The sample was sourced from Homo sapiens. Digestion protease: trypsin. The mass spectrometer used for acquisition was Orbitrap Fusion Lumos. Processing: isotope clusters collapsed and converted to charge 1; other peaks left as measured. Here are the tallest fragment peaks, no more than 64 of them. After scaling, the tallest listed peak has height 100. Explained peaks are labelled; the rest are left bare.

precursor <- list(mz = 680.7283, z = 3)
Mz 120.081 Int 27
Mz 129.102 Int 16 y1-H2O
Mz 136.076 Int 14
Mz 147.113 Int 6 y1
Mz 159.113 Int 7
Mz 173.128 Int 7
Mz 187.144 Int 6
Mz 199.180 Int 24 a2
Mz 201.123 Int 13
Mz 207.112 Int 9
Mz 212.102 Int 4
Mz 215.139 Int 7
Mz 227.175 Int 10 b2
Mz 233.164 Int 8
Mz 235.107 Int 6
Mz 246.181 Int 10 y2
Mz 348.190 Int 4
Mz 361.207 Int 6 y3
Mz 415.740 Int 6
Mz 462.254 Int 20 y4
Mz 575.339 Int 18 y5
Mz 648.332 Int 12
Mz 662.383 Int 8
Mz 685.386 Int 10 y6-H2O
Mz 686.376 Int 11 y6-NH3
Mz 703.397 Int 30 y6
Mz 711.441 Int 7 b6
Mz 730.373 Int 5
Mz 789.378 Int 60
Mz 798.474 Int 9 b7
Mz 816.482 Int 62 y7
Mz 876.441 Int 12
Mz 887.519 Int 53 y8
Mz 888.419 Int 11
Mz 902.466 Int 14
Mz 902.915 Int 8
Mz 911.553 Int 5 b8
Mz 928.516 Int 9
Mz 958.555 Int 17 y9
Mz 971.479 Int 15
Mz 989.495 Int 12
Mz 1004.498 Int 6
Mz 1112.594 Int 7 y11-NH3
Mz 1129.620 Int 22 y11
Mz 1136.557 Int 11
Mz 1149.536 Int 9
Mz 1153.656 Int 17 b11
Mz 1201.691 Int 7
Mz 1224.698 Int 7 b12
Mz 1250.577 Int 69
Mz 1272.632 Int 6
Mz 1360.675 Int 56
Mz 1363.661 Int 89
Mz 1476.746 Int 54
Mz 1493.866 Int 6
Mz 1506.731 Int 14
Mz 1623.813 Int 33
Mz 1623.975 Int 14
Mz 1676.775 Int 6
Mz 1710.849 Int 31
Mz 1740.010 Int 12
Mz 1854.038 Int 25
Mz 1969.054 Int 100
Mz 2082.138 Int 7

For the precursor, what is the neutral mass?
(m/z − 1.00728) × 3 = 2039.163 Da.

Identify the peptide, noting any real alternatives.
LLKDQLSLGNAALQITDVK - 0.99